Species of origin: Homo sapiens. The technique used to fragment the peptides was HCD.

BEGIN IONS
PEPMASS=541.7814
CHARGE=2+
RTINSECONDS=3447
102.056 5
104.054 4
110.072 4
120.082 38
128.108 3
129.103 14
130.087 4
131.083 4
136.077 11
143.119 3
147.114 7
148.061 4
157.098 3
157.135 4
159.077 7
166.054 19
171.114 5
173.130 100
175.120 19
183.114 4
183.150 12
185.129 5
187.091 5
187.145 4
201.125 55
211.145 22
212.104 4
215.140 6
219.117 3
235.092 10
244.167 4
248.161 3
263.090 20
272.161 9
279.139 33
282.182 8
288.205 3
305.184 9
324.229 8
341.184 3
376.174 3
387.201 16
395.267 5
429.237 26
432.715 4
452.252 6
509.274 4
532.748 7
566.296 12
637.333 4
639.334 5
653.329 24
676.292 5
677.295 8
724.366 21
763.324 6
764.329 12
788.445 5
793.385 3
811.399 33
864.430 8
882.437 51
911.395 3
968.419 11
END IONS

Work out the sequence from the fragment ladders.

Precursor neutral mass is 1081.548 Da (m/z 541.7814, charge state 2+).

Starting from water plus a proton (19.018), the y series reads from the C-terminus:
y1 147.114: +128.096 = K
y2 248.161: +101.047 = T
y3 305.184: +57.023 = G
y4 452.252: +147.068 = F
y5 509.274: +57.022 = G
y6 566.296: +57.022 = G
y7 653.329: +87.033 = S
y8 724.366: +71.037 = A
y9 811.399: +87.033 = S
y10 882.437: +71.038 = A
The whole peptide (MH+) lies 200.12 above the last y ion, matching a gap consistent with L/I + S, or T + V

b series, N-terminal end first, starting from the mass of a proton (1.007):
b2 201.125: +200.118 = a gap consistent with L/I + S, or T + V
b3 272.161: +71.036 = A

Combined: {200.118}ASASGGFGTK. These steps give only the mass of each gap.

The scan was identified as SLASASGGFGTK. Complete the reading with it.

SL accounts for the 200.118 gap (calc. 200.116).
The whole peptide comes to 1081.540 Da, against 1081.548 measured.

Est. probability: 99%
Labelled peaks:
173.130 → a2
201.125 → b2
882.437 → y10
120.082 → imm(F)
811.399 → y9
653.329 → y7
724.366 → y8
129.103 → y1-H2O
566.296 → y6
272.161 → b3
305.184 → y3
864.430 → y10-H2O
159.077 → internal-AS
147.114 → y1
452.252 → y4
185.129 → internal-LA
509.274 → y5
157.135 → internal-LA-CO
244.167 → a3
131.083 → internal-AS-CO
432.715 → y10-H2O++
130.087 → y1-NH3
183.114 → b2-H2O
248.161 → y2
341.184 → b4-H2O
793.385 → y9-H2O